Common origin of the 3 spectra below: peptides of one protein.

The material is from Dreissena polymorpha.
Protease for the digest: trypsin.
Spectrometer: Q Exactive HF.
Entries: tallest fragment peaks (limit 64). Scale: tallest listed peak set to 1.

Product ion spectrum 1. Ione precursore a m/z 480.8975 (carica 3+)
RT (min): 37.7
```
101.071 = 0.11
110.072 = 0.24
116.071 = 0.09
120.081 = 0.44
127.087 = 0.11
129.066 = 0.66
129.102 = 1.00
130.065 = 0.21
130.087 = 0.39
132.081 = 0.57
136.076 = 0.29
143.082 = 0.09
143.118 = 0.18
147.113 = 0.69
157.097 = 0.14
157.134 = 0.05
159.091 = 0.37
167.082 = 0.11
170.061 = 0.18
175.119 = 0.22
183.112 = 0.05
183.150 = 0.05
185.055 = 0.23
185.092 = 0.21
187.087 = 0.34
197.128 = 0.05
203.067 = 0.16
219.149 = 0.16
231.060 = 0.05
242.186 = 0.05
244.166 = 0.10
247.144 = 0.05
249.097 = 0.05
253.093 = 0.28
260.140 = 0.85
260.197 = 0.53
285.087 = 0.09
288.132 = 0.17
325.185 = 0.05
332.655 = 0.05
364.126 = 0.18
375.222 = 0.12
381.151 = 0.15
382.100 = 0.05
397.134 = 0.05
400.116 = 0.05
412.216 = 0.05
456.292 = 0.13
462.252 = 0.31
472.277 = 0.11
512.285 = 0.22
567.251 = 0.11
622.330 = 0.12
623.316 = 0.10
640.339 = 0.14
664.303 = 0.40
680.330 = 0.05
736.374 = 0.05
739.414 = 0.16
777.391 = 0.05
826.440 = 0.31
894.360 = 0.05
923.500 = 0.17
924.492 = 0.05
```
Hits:
1. TWDDPSVQHDIK	near certain, 98%
Fragment matches:
| m/z | ion |
|---|---|
| 101.071 | imm. Q |
| 110.072 | imm. H |
| 129.102 | y1-H2O |
| 130.087 | y1-NH3 |
| 147.113 | y1 |
| 159.091 | imm. W |
| 242.186 | y2-H2O |
| 260.140 | a2 |
| 260.197 | y2 |
| 288.132 | b2 |
| 375.222 | y3 |
| 381.151 | internal-QHD |
| 412.216 | internal-PSVQ |
| 462.252 | y8++ |
| 512.285 | y4 |
| 622.330 | y5-H2O |
| 623.316 | y5-NH3 |
| 640.339 | y5 |
| 664.303 | internal-PSVQHD |
| 739.414 | y6 |
| 826.440 | y7 |
| 923.500 | y8 |

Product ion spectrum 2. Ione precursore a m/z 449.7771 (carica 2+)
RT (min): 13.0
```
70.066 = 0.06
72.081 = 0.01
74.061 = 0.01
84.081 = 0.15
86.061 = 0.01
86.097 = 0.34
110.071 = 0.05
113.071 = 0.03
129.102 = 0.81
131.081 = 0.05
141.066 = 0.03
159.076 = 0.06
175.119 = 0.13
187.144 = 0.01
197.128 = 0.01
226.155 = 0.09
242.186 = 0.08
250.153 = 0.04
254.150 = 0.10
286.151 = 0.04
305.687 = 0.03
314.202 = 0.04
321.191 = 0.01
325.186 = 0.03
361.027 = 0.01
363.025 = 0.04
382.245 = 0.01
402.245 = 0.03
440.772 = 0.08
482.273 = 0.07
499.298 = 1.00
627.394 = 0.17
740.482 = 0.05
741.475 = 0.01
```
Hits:
1. GTLKPVQR	near certain, 99%
Fragment matches:
| m/z | ion |
|---|---|
| 70.066 | imm. P |
| 72.081 | imm. V |
| 74.061 | imm. T |
| 84.081 | imm. K-NH3 |
| 86.097 | imm. L/I |
| 131.081 | a2 |
| 141.066 | b2-H2O |
| 159.076 | b2 |
| 175.119 | y1 |
| 197.128 | internal-PV |
| 226.155 | internal-KP |
| 242.186 | internal-LK |
| 250.153 | y4++ |
| 254.150 | b3-H2O |
| 286.151 | y2-NH3 |
| 305.687 | y5-NH3++ |
| 314.202 | y5++ |
| 325.186 | internal-PVQ |
| 382.245 | b4-H2O |
| 402.245 | y3 |
| 440.772 | p-H2O++ |
| 482.273 | y4-NH3 |
| 499.298 | y4 |
| 627.394 | y5 |
| 740.482 | y6 |

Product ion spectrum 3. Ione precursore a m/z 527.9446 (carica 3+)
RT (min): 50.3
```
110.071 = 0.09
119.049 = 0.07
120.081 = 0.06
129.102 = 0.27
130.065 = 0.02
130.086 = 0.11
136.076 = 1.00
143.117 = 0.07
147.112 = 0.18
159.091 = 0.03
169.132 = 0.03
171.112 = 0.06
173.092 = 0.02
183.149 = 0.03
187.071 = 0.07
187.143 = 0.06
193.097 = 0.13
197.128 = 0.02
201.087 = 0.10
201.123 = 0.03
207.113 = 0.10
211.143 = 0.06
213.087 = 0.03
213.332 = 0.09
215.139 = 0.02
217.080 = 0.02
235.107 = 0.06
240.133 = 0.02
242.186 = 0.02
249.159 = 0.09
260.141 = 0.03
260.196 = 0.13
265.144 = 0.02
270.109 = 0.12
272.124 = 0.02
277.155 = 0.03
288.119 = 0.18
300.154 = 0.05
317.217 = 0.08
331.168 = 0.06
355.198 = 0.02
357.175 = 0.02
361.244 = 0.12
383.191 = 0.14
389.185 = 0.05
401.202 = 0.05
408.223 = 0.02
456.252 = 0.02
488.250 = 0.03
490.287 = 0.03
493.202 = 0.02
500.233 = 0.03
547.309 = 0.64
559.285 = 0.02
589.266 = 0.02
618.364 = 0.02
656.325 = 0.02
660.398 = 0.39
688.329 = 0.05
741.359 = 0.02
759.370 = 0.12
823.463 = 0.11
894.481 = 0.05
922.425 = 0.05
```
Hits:
1. MKEVAEAYLGETIK	near certain, 99%
Fragment matches:
| m/z | ion |
|---|---|
| 129.102 | y1-H2O |
| 130.086 | y1-NH3 |
| 136.076 | imm. Y |
| 143.117 | internal-VA-CO |
| 147.112 | y1 |
| 171.112 | internal-VA |
| 173.092 | internal-AE-CO |
| 187.071 | internal-GE |
| 187.143 | internal-TI-CO |
| 197.128 | internal-TI-H2O |
| 201.087 | internal-AE |
| 207.113 | internal-AY-CO |
| 215.139 | internal-TI |
| 235.107 | internal-AY |
| 242.186 | y2-H2O |
| 249.159 | internal-YL-CO |
| 260.141 | b2 |
| 260.196 | y2 |
| 270.109 | internal-GET-H2O |
| 272.124 | internal-AEA |
| 277.155 | internal-YL |
| 288.119 | internal-GET |
| 300.154 | internal-EVA |
| 361.244 | y3 |
| 389.185 | b3 |
| 401.202 | internal-LGET |
| 488.250 | b4 |
| 490.287 | y4 |
| 547.309 | y5 |
| 559.285 | b5 |
| 660.398 | y6 |
| 688.329 | b6 |
| 741.359 | b7-H2O |
| 759.370 | b7 |
| 823.463 | y7 |
| 894.481 | y8 |
| 922.425 | b8 |

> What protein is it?
Uncharacterized protein (DPMN_156142, A0A9D4FP92).

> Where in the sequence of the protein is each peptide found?
TWDDPSVQHDIK (163-174), MKEVAEAYLGETIK (213-226), GTLKPVQR (397-404).

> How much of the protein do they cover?
They cover 5% of the protein, 34 of its 716 residues.